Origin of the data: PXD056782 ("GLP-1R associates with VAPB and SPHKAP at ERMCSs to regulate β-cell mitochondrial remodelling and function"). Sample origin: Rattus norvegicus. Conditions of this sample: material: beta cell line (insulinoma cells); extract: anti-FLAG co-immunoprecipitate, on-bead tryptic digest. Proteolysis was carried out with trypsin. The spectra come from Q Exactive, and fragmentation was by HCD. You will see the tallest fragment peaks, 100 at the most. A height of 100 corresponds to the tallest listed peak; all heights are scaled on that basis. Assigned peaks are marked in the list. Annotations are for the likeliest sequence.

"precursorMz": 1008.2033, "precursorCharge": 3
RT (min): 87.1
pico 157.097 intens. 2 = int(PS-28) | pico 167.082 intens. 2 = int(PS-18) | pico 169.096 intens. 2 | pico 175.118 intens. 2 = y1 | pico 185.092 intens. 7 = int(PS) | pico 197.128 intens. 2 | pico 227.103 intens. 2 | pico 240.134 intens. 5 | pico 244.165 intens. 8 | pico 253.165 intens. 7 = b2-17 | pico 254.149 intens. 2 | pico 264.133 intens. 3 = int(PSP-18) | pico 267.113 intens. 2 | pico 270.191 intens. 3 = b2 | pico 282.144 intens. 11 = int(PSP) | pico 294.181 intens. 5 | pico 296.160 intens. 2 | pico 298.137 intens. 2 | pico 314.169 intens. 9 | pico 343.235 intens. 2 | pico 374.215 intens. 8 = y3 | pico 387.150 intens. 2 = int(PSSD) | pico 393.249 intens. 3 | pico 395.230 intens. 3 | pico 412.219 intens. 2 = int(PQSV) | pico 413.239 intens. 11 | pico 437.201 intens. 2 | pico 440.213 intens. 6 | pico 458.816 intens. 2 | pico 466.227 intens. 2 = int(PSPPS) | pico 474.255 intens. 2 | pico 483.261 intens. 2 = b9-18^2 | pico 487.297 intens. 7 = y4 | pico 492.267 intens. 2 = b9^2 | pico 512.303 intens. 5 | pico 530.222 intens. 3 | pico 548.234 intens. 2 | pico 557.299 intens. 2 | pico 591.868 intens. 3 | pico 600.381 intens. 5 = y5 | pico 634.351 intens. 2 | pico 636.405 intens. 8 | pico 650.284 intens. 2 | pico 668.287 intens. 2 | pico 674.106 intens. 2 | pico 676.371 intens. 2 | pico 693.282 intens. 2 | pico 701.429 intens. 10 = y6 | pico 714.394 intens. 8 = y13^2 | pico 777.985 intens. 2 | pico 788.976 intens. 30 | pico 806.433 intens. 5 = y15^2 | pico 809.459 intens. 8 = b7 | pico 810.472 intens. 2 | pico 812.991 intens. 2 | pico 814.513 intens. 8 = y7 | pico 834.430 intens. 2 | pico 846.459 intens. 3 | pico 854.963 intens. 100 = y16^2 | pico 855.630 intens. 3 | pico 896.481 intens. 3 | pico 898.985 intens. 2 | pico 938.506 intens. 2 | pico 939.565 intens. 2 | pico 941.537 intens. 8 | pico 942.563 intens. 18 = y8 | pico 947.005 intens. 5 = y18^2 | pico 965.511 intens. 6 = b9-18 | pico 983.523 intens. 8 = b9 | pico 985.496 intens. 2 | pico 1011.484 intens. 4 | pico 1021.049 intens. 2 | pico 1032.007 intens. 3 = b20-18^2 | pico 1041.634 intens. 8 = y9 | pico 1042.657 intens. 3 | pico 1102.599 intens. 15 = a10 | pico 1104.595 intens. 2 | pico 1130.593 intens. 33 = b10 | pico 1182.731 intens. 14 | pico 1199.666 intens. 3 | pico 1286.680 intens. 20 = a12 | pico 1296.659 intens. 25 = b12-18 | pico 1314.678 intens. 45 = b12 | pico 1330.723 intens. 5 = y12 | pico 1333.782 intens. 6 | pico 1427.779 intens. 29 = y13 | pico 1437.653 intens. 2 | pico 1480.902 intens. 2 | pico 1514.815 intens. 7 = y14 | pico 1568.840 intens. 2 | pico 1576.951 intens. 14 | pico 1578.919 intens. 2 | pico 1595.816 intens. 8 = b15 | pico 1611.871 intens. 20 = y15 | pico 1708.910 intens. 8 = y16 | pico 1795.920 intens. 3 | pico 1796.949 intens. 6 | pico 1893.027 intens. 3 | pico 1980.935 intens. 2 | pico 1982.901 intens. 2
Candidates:
1. LRPQSVQSSFPSPPSPSSDVQLTILAQR | 99%
Modified residues: none | Molecular formula: C132H216N38O43 | Error: -0.1 ppm | Share of listed intensity explained: 67% | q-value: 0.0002